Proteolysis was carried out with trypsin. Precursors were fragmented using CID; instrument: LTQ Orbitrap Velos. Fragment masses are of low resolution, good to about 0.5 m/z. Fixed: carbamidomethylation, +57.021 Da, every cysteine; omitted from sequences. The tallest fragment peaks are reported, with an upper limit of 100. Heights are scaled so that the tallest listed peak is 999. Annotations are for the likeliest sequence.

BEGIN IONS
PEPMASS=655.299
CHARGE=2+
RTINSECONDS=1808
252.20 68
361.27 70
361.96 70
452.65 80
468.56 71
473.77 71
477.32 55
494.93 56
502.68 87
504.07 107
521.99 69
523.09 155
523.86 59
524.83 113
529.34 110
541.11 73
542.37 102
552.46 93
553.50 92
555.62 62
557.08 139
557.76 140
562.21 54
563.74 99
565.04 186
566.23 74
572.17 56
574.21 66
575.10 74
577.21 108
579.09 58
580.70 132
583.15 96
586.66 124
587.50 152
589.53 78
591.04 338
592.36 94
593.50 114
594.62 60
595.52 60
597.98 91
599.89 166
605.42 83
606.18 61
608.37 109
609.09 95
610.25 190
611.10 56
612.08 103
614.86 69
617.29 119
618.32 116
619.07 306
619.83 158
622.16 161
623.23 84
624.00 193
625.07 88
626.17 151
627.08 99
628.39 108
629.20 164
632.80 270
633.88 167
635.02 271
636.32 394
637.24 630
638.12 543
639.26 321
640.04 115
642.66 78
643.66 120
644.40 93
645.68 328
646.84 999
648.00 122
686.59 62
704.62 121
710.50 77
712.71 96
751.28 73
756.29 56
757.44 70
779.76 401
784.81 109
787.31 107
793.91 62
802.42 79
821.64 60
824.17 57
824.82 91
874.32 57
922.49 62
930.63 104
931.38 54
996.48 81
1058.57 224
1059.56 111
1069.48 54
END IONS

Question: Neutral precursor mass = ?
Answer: Take the m/z, subtract 1.00728, multiply what remains by 2, and you get 1308.583 Da.

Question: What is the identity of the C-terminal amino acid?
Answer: R, arginine.

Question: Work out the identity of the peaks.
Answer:
mz,ion
361.27,y(3)
1058.57,y(9)
252.20,b(2)
931.38,b(8)-H2O
1059.56,y(9) isotope

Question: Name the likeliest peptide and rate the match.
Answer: HNKGYGEYGER
Match probability: 0.98
Next best: none close